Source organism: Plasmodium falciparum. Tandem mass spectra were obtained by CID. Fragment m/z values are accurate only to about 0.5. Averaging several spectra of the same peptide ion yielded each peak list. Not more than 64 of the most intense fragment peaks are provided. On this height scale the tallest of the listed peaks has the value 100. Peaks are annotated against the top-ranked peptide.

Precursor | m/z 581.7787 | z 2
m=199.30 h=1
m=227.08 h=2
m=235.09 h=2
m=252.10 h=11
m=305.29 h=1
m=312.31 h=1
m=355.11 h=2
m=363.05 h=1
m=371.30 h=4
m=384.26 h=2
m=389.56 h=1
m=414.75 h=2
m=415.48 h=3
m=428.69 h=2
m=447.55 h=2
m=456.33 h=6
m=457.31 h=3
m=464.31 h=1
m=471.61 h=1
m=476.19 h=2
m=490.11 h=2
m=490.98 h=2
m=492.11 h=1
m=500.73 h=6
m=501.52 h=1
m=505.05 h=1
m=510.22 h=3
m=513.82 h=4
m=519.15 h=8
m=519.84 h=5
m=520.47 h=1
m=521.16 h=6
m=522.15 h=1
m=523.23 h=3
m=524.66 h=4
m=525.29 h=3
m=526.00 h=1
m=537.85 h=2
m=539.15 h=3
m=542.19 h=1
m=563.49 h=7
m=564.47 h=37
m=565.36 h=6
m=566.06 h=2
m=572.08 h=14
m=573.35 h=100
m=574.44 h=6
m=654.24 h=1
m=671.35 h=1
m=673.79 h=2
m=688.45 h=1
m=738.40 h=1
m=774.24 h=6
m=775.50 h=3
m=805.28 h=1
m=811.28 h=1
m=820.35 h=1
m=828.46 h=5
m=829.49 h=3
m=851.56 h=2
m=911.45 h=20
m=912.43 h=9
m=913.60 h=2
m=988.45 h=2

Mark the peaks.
[(572.08, "y4"), (774.24, "y6 +SD"), (911.45, "y7 +H"), (456.33, "y7^2"), (524.66, "y8^2 +H"), (252.10, "b2 +NH"), (476.19, "b4 +HS"), (988.45, "b8"), (235.09, "b2-17"), (912.43, "y7 M+1")]

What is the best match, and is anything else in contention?
NHHSDFIHR
Chance of being right: 0.99